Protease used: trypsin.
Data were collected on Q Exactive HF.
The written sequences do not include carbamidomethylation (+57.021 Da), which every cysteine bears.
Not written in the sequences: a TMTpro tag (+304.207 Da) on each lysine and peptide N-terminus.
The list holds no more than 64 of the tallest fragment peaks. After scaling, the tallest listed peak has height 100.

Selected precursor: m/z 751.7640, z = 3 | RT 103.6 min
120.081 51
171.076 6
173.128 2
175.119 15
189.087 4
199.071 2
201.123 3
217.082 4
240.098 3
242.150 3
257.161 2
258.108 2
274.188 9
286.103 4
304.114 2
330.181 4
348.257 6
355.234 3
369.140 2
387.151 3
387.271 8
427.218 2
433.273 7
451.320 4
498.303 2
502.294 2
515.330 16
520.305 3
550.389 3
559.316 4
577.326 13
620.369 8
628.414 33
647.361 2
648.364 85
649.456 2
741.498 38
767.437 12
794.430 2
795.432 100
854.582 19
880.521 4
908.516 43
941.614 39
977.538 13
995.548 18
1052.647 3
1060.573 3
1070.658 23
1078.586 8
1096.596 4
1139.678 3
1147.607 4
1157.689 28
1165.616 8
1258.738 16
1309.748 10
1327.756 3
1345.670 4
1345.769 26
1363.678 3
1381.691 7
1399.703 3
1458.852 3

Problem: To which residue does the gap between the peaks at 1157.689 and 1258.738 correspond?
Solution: Measured gap 101.049 versus residue mass 101.048: a match to threonine (T).

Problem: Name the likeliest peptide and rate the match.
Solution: QSGAFLSTSESLILQLVR
Conf.: almost certain

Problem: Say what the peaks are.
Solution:
120.081 imm. F
171.076 ST-H2O internal
173.128 LS-CO internal
175.119 y(1)
189.087 ST internal
199.071 SE-H2O internal
201.123 LS internal
217.082 SE internal
242.150 LQ internal
257.161 y(2)-NH3
274.188 y(2)
286.103 SES-H2O internal
304.114 SES internal
355.234 ILQ internal
387.271 y(3)
433.273 b(1)
498.303 y(4)-NH3
502.294 b(2)-H2O
515.330 y(4)
520.305 b(2)
559.316 b(3)-H2O
577.326 b(3)
620.369 a(4)
628.414 y(5)
648.364 b(4)
741.498 y(6)
767.437 a(5)
795.432 b(5)
854.582 y(7)
880.521 a(6)
908.516 b(6)
941.614 y(8)
977.538 b(7)-H2O
995.548 b(7)
1052.647 y(9)-H2O
1070.658 y(9)
1078.586 b(8)-H2O
1096.596 b(8)
1139.678 y(10)-H2O
1157.689 y(10)
1165.616 b(9)-H2O
1258.738 y(11)
1327.756 y(12)-H2O
1345.769 y(12)
1381.691 b(11)-H2O
1399.703 b(11)
1458.852 y(13)

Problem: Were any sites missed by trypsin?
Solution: Missed sites: 0.

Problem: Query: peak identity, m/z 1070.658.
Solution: The m/z 1070.658 peak is y(9), meaning the last 9 residues (ESLILQLVR), charge 1+.

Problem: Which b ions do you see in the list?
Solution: b1, b2, b3, b4, b5, b6, b7, b8 and b11.